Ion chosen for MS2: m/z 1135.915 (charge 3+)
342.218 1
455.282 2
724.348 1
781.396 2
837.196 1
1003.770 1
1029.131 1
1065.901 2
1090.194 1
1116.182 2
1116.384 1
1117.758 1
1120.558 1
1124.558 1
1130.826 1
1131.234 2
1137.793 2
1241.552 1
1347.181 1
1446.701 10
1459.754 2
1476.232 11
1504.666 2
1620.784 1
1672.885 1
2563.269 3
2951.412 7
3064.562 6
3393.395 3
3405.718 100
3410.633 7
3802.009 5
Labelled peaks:
* 1446.701 = y13
* 1672.885 = y15 +LL
* 2563.269 = y23
* 2951.412 = y26 +PYQ
* 1476.232 = y26^2
* 3064.562 = y27 +L
* 455.282 = b4
* 1620.784 = b14
* 1504.666 = b13-NH3
* 3405.718 = p
Suggested sequence: VLELPYQGEELSM[Dioxidation]VILLPDDIEDESTGLKK
Probability: 35%
Could also be: something unlisted [65%]

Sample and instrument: The sample material stems from Homo sapiens. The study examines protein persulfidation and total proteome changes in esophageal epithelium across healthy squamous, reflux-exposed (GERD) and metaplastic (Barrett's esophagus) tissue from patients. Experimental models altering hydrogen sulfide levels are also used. Conditions of this sample: material: esophageal biopsy. Digestion: trypsin. The measurements were made on timsTOF Pro 2.